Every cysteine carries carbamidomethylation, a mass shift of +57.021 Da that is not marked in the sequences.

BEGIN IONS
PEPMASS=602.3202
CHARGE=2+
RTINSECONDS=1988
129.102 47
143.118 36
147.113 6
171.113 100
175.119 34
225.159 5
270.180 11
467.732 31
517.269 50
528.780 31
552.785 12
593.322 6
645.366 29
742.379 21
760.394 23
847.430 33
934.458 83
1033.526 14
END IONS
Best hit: VAVSSN[Deamidated]AEAAKR
Estimated confidence: 99%
Mods: deamidation on N6
Molecular formula: C49H86N16O19
Calculated monoisotopic mass: 1202.6255 Da
Matched intensity: 84%
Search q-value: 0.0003
Protein match: Bifunctional chorismate mutase/prephenate dehydratase (pheA, Q88M06)
Protein's organism: Pseudomonas putida
Fragment matches:
* 143.118 = a2
* 171.113 = b2
* 175.119 = y1
* 270.180 = b3
* 467.732 = y9^2+
* 517.269 = y10^2+
* 552.785 = y11^2+
* 645.366 = y6
* 742.379 = y7-H2O
* 760.394 = y7
* 847.430 = y8
* 934.458 = y9
* 1033.526 = y10

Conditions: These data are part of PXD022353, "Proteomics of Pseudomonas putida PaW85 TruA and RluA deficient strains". Sampled organism(s): Pseudomonas putida KT2440. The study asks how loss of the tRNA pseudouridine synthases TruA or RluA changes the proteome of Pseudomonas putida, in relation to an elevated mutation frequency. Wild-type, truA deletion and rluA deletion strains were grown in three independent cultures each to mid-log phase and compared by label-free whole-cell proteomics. Sample conditions: strain: PaW85 (KT2440 isogenic); material: whole cells; genotype: rluA deletion; medium: M9 glucose + casamino acids; time: mid-log phase. The peptides come from proteins digested with trypsin. The data come from LTQ Orbitrap XL.